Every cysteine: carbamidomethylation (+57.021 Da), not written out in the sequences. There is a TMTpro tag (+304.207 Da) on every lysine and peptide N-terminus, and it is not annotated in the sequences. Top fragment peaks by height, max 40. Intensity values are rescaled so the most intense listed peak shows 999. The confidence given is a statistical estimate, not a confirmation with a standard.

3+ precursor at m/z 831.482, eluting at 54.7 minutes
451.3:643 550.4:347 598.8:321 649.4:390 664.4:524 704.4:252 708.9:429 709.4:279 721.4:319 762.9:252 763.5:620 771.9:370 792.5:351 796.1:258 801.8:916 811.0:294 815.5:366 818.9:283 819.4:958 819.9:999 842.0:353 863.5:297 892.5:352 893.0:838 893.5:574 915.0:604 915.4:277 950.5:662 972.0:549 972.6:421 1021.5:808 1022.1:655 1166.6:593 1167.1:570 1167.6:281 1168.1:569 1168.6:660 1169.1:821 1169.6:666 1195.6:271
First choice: KLCSVTGSTSAQNVK
Estimated probability: 99%
PTMs: only the fixed ones; Chemical formula: C88[13C]21H189N23[15N]6O33S; Calculated monoisotopic mass: 2491.4250 Da; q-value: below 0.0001; Neutral mass: 2491.424 Da; Order taken from the database: K1-T6, G7-S8
Peak identities:
451.3 643 y1
550.4 347 y2
598.8 321 unknown
649.4 390 unknown
664.4 524 y3
704.4 252 unknown
708.9 429 unknown
709.4 279 a1
721.4 319 b8²⁺
762.9 252 b9-H2O²⁺
763.5 620 unknown
771.9 370 b9²⁺
792.5 351 y4
796.1 258 unknown
801.8 916 unknown
811.0 294 unknown
815.5 366 b10²⁺
818.9 283 unknown
819.4 958 unknown
819.9 999 unknown
842.0 353 unknown
863.5 297 y5
892.5 352 unknown
893.0 838 unknown
893.5 574 unknown
915.0 604 b12²⁺
915.4 277 unknown
950.5 662 y6
972.0 549 b13²⁺
972.6 421 unknown
1021.5 808 b14²⁺
1022.1 655 unknown
1166.6 593 unknown
1167.1 570 unknown
1167.6 281 unknown
1168.1 569 unknown
1168.6 660 unknown
1169.1 821 unknown
1169.6 666 unknown
1195.6 271 y9

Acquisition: The sample was prepared from Streptomyces formicae. Proteins were digested with trypsin. MS2 spectra: CID, acquired on Orbitrap Eclipse. Fragment tolerance: 0.5 m/z.